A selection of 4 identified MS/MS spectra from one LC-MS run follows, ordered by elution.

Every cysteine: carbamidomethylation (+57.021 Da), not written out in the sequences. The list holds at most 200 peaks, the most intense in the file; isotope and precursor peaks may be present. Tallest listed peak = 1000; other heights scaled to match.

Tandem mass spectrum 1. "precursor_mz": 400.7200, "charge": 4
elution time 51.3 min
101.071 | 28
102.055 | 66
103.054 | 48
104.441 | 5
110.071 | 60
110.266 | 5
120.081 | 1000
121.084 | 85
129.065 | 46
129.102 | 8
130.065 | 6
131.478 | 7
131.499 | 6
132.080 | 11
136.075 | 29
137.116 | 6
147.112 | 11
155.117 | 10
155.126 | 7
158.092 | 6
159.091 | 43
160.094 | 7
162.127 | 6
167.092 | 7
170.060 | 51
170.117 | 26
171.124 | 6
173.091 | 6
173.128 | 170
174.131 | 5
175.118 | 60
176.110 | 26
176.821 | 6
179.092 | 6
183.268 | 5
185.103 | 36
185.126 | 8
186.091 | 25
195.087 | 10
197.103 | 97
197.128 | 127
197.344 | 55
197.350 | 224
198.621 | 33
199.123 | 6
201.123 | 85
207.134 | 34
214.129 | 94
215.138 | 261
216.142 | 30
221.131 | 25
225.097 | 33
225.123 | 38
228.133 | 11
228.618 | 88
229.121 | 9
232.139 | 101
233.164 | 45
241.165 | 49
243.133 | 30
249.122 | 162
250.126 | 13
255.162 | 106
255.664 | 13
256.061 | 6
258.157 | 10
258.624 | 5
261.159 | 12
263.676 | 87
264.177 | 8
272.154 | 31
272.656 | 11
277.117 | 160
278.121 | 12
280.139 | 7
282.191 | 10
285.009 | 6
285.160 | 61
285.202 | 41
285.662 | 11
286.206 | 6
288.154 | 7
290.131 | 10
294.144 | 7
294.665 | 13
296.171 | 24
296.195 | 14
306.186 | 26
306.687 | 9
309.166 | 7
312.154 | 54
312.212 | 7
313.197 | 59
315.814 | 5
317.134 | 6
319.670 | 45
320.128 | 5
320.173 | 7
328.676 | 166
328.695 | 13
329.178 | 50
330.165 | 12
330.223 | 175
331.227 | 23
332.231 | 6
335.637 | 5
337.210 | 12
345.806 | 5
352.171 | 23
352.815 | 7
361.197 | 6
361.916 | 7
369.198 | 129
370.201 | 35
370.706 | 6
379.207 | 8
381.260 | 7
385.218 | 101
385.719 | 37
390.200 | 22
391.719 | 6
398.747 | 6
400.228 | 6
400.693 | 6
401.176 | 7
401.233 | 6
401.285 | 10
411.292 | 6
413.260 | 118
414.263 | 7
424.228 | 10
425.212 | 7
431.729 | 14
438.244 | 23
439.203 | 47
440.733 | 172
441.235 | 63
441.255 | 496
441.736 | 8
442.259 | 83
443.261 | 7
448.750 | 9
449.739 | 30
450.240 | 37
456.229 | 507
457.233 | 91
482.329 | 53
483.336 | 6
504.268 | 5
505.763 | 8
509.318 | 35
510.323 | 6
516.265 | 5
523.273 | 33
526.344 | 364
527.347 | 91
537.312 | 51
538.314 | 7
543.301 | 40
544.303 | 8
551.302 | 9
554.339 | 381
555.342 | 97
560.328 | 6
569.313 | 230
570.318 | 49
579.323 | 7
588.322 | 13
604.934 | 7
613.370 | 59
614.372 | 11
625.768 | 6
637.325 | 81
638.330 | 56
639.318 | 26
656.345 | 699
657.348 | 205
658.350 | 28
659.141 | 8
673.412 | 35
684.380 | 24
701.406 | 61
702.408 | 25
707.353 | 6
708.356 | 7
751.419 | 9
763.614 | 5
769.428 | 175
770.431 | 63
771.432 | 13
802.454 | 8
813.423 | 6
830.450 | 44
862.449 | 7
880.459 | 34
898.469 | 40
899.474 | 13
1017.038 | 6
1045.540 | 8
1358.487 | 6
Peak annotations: y1 175.118, y2 232.139, y3 369.198, y3++ 185.103, y4 456.229, y4++ 228.618, y5 569.313, y5++ 285.160, y6 656.345, y6++ 328.676, y7 769.428, y7++ 385.218, y8 898.469, y8++ 449.739, y9 1045.540, y9++ 523.273, b2 214.129, b3 313.197, b4 441.255, b4++ 221.131, b5 554.339, b6 701.406, b7 830.450, y1-NH3 158.092, y3-NH3 352.171, y4-NH3 439.203, y5-H2O 551.302, y6-NH3 639.318, y6-H2O++ 319.670, y7-H2O 751.419, y8-H2O 880.459, y8-H2O++ 440.733, b2-NH3 197.103, b3-NH3 296.171, b4-NH3 424.228, b5-NH3 537.312, b7-NH3 813.423, a3 285.202, a4 413.260, a5 526.344, a6 673.412, a7 802.454, int(HG-CO) 167.092, int(IS-CO) 173.128, int(HG) 195.087, int(IS) 201.123, int(EI-CO) 215.138, int(SH) 225.097, int(EI-H2O) 225.123, int(VQ) 228.133, int(LF-CO) 233.164, int(EI) 243.133, int(FE-CO) 249.122, int(LF) 261.159, int(FE) 277.117, int(SLS) 288.154, int(EIS-H2O) 312.154, int(EIS) 330.165, int(LFE) 390.200, int(SLSH) 425.212, Q immonium 101.071, E immonium 102.055, H immonium 110.071, F immonium 120.081, F immonium isotope 121.084, int(IS-CO) isotope 174.131, int(EI-CO) isotope 216.142, y4++ isotope 229.121, int(FE-CO) isotope 250.126, int(FE) isotope 278.121, y5++ isotope 285.662, a3 isotope 286.206, y6-H2O++ isotope 320.173, y6++ isotope 329.178, y3 isotope 370.201, y7++ isotope 385.719, a4 isotope 414.263, y8-H2O++ isotope 441.235, y8-H2O++ 2nd isotope 441.736, b4 isotope 442.259, b4 2nd isotope 443.261, y8++ isotope 450.240, y4 isotope 457.233, a5 isotope 527.347, b5-NH3 isotope 538.314, b5 isotope 555.342, y5 isotope 570.318, y6 isotope 657.348, y6 2nd isotope 658.350, b6 isotope 702.408, y7 isotope 770.431, y7 2nd isotope 771.432, y8 isotope 899.474
Top candidate: GRVQLFEISLSHGR selected as M+1 (confidence 90%)

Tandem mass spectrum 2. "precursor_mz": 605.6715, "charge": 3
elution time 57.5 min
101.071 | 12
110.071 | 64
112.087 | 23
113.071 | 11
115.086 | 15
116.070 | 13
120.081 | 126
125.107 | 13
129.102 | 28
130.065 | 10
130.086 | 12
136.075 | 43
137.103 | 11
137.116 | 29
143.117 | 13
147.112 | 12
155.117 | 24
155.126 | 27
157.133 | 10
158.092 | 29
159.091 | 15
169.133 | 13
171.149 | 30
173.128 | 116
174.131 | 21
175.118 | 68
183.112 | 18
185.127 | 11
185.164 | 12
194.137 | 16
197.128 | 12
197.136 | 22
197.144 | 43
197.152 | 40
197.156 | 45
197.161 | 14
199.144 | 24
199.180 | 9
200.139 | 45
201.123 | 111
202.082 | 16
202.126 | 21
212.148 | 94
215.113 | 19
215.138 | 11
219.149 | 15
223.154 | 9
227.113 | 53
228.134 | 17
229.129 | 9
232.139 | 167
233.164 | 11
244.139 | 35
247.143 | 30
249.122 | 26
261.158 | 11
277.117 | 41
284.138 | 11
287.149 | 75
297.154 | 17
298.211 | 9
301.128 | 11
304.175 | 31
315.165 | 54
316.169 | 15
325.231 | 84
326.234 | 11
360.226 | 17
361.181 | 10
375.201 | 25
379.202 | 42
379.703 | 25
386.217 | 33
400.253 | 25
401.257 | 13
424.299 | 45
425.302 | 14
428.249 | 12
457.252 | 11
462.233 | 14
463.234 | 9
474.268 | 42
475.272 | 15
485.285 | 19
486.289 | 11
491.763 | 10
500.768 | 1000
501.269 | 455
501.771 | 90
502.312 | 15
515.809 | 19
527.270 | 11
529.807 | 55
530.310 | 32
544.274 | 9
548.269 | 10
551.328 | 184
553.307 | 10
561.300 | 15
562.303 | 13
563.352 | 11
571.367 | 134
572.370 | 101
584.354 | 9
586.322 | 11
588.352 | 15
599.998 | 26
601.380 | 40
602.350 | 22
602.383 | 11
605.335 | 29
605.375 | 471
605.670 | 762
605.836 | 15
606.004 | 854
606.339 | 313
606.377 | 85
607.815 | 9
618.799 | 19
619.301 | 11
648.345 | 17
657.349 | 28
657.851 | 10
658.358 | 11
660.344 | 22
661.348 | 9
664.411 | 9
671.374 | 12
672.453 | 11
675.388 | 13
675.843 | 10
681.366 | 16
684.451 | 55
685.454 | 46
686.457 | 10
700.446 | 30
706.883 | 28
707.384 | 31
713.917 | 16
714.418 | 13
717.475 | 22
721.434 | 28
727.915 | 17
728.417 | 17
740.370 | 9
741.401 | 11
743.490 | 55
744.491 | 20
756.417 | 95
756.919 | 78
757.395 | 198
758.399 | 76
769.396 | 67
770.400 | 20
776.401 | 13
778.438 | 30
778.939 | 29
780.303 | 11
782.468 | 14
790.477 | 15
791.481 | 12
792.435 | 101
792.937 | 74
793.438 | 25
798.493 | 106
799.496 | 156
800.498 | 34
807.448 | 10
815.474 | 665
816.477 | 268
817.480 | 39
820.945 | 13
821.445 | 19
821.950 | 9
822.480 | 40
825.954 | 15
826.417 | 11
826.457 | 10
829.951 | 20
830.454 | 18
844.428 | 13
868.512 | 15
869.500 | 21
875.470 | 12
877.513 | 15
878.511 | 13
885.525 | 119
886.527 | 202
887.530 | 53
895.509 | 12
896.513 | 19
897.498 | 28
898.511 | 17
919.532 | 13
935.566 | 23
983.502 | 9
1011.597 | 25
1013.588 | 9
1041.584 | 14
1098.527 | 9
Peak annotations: y1 175.118, y2 232.139, y3 361.181, y4 474.268, y5 660.344, y6 757.395, y6++ 379.202, y7++ 457.252, y8++ 500.768, y10++ 607.815, y11++ 657.349, y12++ 706.883, y13++ 756.417, b2 304.175, b4 502.312, b5 601.380, b6 700.446, b7 815.474, b9++ 529.807, b11++ 671.374, b12++ 727.915, b13++ 792.435, b14++ 820.945, y1-NH3 158.092, y2-NH3 215.113, y6-NH3 740.370, y8-NH3 983.502, y8-H2O++ 491.763, y9-NH3 1098.527, y11-H2O++ 648.345, y14-NH3++ 825.954, b2-NH3 287.149, b3-NH3 386.217, b4-NH3 485.285, b5-NH3 584.354, b9-NH3 1041.584, a6 672.453, prec-NH3+++ 599.998, prec+++ 605.670, int(VV-CO) 171.149, int(VV) 199.144, int(SR) 244.139, int(PW) 284.138, int(VVV) 298.211, int(SRPW) 527.270, R-NH3 immonium 112.087, F immonium 120.081, W immonium 159.091, y6++ isotope 379.703, y4 isotope 475.272, b4-NH3 isotope 486.289, y8++ isotope 501.269, y8++ 2nd isotope 501.771, b9++ isotope 530.310, b5 isotope 602.383, prec+++ isotope 606.004, prec+++ 2nd isotope 606.339, y11++ isotope 657.851, y11++ 2nd isotope 658.358, y5 isotope 661.348, y12++ isotope 707.384, b12++ isotope 728.417, y13++ isotope 756.919, y6 isotope 758.399, b13++ isotope 792.937, b13++ 2nd isotope 793.438, b7 isotope 816.477, b7 2nd isotope 817.480, b14++ isotope 821.445, b14++ 2nd isotope 821.950, y14-NH3++ isotope 826.457
Top candidate: FRVVVVDSRPWLEGR (confidence 99%)

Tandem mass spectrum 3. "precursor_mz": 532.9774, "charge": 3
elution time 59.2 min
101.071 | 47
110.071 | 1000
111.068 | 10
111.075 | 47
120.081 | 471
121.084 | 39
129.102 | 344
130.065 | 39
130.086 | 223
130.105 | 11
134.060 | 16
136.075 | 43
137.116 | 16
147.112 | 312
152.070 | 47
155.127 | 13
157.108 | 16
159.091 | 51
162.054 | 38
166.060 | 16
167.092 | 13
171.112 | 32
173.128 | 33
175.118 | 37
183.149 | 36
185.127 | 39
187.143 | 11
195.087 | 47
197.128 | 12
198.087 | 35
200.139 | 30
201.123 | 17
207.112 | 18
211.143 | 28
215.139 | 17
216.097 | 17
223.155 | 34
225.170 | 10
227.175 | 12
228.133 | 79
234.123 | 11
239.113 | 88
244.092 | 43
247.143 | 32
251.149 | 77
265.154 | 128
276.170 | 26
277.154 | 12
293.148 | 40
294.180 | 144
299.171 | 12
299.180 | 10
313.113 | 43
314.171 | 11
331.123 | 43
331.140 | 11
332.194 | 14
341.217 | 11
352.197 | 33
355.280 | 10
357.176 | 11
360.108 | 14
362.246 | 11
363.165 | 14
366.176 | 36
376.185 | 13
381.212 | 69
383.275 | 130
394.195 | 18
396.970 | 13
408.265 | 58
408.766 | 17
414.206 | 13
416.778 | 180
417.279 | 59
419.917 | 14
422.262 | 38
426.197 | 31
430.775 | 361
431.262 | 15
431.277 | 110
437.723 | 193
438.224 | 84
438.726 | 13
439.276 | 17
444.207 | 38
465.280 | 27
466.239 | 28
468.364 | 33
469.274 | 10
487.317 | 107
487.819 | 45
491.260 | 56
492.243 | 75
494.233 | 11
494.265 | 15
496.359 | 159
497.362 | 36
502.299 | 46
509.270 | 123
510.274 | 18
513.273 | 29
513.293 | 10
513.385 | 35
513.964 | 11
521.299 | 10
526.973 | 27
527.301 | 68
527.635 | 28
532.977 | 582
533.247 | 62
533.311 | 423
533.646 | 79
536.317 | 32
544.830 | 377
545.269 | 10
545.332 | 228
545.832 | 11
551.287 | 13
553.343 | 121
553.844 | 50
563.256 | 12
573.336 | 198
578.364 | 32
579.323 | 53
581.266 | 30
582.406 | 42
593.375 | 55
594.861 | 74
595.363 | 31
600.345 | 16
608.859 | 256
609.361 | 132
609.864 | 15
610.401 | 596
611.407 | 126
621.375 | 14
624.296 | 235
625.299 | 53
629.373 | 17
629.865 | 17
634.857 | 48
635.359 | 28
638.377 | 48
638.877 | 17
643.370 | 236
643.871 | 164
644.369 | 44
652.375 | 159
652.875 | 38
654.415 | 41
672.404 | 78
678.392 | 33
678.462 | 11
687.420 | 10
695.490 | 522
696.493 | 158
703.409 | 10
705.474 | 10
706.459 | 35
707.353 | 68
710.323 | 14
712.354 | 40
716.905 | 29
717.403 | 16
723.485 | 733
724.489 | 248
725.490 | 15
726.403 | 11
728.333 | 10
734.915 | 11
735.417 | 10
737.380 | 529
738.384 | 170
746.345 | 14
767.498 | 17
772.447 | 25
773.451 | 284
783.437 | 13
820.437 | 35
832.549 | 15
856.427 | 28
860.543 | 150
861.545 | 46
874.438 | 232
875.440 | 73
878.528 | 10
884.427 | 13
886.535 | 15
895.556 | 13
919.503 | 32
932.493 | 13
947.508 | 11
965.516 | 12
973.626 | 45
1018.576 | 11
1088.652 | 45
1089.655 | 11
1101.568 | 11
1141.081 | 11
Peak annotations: y1 147.112, y2 294.180, y3 381.212, y4 509.270, y5 624.296, y6 737.380, y7 874.438, y7++ 437.723, y8++ 494.265, y9 1101.568, y9++ 551.287, b3 383.275, b4 496.359, b5 610.401, b6 723.485, b6++ 362.246, b7 860.543, b7++ 430.775, b8 973.626, b8++ 487.317, b9 1088.652, b9++ 544.830, b10++ 608.859, b11++ 652.375, y1-H2O 129.102, y1-NH3 130.086, y2-H2O 276.170, y2-NH3 277.154, y4-H2O 491.260, y4-NH3 492.243, y7-H2O 856.427, b5-NH3 593.375, b6-H2O 705.474, b6-NH3 706.459, b7-NH3++ 422.262, b9-NH3++ 536.317, b10-NH3++ 600.345, b11-H2O++ 643.370, b12-H2O++ 716.905, a3 355.280, a4 468.364, a5 582.406, a6 695.490, a7 832.549, prec-H2O+++ 526.973, prec-NH3+++ 527.301, prec+++ 532.977, int(QS-H2O) 198.087, int(LN-CO) 200.139, int(QS) 216.097, int(LH-CO) 223.155, int(LL) 227.175, int(LN) 228.133, int(DQ) 244.092, int(LH) 251.149, int(DQS-H2O) 313.113, int(DQS) 331.123, int(LLN) 341.217, int(LDQ) 357.176, int(QSF) 363.165, int(HLD) 366.176, int(LDQS) 444.207, int(HLDQ) 494.233, Q immonium 101.071, H immonium 110.071, F immonium 120.081, H immonium isotope 111.075, F immonium isotope 121.084, y1-H2O isotope 130.105, b7++ isotope 431.277, y7++ isotope 438.224, y7++ 2nd isotope 438.726, b8++ isotope 487.819, b4 isotope 497.362, y4 isotope 510.274, prec-NH3+++ isotope 527.635, prec+++ isotope 533.311, prec+++ 2nd isotope 533.646, b9++ isotope 545.332, b9++ 2nd isotope 545.832, b10++ isotope 609.361, b10++ 2nd isotope 609.864, b5 isotope 611.407, y5 isotope 625.299, b11-H2O++ isotope 643.871, b11-H2O++ 2nd isotope 644.369, b11++ isotope 652.875, a6 isotope 696.493, b12-H2O++ isotope 717.403, b6 isotope 724.489, b6 2nd isotope 725.490, y6 isotope 738.384, b7 isotope 861.545, y7 isotope 875.440, b9 isotope 1089.655
Top candidate: RLLLNLHLDQSFK (confidence 99%)

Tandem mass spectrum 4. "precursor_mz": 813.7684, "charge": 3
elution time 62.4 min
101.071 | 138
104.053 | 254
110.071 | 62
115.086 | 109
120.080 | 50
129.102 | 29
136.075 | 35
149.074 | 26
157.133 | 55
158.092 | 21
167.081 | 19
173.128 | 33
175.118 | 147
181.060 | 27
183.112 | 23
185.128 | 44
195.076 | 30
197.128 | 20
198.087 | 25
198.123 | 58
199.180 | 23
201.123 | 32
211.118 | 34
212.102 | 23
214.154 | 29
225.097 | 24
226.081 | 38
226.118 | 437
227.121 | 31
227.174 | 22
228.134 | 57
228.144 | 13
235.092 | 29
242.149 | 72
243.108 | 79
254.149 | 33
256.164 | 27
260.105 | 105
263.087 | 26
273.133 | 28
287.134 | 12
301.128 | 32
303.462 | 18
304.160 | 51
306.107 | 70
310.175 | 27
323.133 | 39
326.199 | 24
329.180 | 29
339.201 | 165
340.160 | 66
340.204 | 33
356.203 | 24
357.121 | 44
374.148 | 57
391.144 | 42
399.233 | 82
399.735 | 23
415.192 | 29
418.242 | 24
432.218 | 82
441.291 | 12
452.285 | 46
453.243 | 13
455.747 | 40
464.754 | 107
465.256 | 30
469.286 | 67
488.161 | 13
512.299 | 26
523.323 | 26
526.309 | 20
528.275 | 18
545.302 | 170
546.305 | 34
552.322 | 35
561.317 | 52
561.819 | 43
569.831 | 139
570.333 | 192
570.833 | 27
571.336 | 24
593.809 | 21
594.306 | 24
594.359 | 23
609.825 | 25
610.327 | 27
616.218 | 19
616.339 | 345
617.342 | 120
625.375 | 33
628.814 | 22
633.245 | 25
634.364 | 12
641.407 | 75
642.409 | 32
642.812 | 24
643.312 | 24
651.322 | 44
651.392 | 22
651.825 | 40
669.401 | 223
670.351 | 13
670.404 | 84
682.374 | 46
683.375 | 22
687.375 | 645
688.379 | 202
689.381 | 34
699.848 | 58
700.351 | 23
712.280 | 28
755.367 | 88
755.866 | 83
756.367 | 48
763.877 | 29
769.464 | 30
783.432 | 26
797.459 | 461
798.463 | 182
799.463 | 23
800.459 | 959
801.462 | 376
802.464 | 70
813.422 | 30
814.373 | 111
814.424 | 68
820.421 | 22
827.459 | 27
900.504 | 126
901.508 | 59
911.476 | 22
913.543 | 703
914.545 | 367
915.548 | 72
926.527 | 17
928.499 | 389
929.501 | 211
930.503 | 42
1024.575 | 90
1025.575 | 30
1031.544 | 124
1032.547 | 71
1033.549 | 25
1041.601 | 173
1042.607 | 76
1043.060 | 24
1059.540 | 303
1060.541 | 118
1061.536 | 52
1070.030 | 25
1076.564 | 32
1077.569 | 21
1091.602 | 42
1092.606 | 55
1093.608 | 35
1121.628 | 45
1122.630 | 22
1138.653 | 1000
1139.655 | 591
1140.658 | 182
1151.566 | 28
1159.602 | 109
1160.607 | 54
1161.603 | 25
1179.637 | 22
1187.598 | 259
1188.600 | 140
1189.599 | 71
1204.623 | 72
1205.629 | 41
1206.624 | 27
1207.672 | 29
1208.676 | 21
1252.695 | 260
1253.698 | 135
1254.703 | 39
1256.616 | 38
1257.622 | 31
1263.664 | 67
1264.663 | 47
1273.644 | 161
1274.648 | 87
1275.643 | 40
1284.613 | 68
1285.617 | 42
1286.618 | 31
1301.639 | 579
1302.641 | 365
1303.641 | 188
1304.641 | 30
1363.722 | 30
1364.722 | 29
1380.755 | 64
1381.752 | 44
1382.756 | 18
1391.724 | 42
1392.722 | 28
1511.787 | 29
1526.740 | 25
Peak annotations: y1 175.118, y2 304.160, y3 432.218, y4 545.302, y5 616.339, y6 687.375, y7 800.459, y8 913.543, y9 1041.601, y10 1138.653, y10++ 569.831, y11 1252.695, y12 1380.755, y13 1511.787, b2 228.144, b3 356.203, b4 469.286, b5 570.333, b6 669.401, b7 797.459, b7++ 399.233, b8 928.499, b8++ 464.754, b9 1059.540, b10 1187.598, b10++ 594.306, b11 1301.639, b11++ 651.322, b12++ 699.848, b13 1526.740, b13++ 763.877, b14++ 820.421, y1-NH3 158.092, y2-NH3 287.134, y3-NH3 415.192, y4-NH3 528.275, y6-NH3 670.351, y7-NH3 783.432, y9-NH3 1024.575, y9-H2O++ 512.299, y10-NH3 1121.628, y10-NH3++ 561.317, y12-NH3 1363.722, y12-NH3++ 682.374, b2-NH3 211.118, b5-H2O 552.322, b6-H2O 651.392, b6-H2O++ 326.199, b8-NH3 911.476, b8-H2O++ 455.747, b11-NH3 1284.613, b11-NH3++ 642.812, b13-NH3++ 755.367, a4 441.291, a6 641.407, a7 769.464, a8 900.504, a9 1031.544, a10 1159.602, a11 1273.644, int(LA-CO) 157.133, int(TV-CO) 173.128, int(TV-H2O) 183.112, int(LA) 185.128, int(PQ-CO) 198.123, int(IL-CO) 199.180, int(TV) 201.123, int(NP) 212.102, int(QL-CO) 214.154, int(PQ) 226.118, int(IL) 227.174, int(VQ) 228.134, int(MM-CO) 235.092, int(QL) 242.149, int(QN) 243.108, int(LAA) 256.164, int(QM) 260.105, int(MM) 263.087, int(TVQ) 329.180, int(PQI) 339.201, int(QNP) 340.160, int(MQN) 374.148, int(QMM) 391.144, int(PQIL) 452.285, int(NPQI) 453.243, int(PQILA) 523.323, int(PQILAA) 594.359, Q immonium 101.071, M immonium 104.053, int(PQ) isotope 227.121, int(PQI) isotope 340.204, b7++ isotope 399.735, b8++ isotope 465.256, y4 isotope 546.305, y10-NH3++ isotope 561.819, b5 isotope 571.336, y5 isotope 617.342, a6 isotope 642.409, b11-NH3++ isotope 643.312, b11++ isotope 651.825, b6 isotope 670.404, y6 isotope 688.379, y6 2nd isotope 689.381, b12++ isotope 700.351, b13-NH3++ isotope 755.866, b13-NH3++ 2nd isotope 756.367, b7 isotope 798.463, b7 2nd isotope 799.463, y7 isotope 801.462, y7 2nd isotope 802.464, a8 isotope 901.508, y8 isotope 914.545, y8 2nd isotope 915.548, b8 isotope 929.501, b8 2nd isotope 930.503, y9-NH3 isotope 1025.575, a9 isotope 1032.547, a9 2nd isotope 1033.549, y9 isotope 1042.607, b9 isotope 1060.541, b9 2nd isotope 1061.536, y10-NH3 isotope 1122.630, y10 isotope 1139.655, y10 2nd isotope 1140.658, a10 isotope 1160.607, a10 2nd isotope 1161.603, b10 isotope 1188.600, b10 2nd isotope 1189.599, y11 isotope 1253.698, y11 2nd isotope 1254.703, a11 isotope 1274.648, a11 2nd isotope 1275.643, b11-NH3 isotope 1285.617, b11-NH3 2nd isotope 1286.618, b11 isotope 1302.641, b11 2nd isotope 1303.641, b11 3rd isotope 1304.641, y12-NH3 isotope 1364.722, y12 isotope 1381.752, y12 2nd isotope 1382.756
Top candidate: ARQLTVQMMQNPQILAALQER (confidence 99%)

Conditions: Organism of origin: Homo sapiens. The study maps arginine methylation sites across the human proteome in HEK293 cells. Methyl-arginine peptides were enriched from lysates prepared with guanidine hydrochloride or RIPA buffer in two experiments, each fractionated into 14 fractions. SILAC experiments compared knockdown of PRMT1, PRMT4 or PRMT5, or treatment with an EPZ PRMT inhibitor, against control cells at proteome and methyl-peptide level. Recorded for this sample: strain: HEK293; material: cells; method: SILAC labelling; fraction: 12. The digesting enzyme was trypsin. Precursor fragmentation: HCD.